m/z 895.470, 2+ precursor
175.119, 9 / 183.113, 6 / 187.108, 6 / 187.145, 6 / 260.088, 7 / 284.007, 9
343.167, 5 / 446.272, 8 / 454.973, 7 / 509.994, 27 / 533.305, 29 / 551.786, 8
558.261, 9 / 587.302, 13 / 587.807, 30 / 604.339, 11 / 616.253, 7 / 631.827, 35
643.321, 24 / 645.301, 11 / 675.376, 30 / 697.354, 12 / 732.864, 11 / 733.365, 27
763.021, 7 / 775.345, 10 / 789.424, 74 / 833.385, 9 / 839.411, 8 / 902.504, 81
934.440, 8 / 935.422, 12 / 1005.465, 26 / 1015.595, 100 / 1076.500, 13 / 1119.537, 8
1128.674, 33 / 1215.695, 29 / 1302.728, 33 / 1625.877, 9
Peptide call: VSGDESSLLLNAASTVAR
Chance of being right: 0.99
Other possibilities: none in contention
Modifications: none; Calculated monoisotopic mass: 1788.9218 Da; Protein's organism: Homo sapiens; Order not fixed by the main ion series: V1-S2, G3-E5, T15-A17
Matched peaks:
1015.595,y10
902.504,y9
789.424,y8
1302.728,y13
1128.674,y11
675.376,y7
533.305,y5
1215.695,y12
604.339,y6
775.345,b8
175.119,y1
446.272,y4
260.088,internal SGD
187.108,b2

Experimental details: Species: Homo sapiens. Spectra were acquired by HCD fragmentation.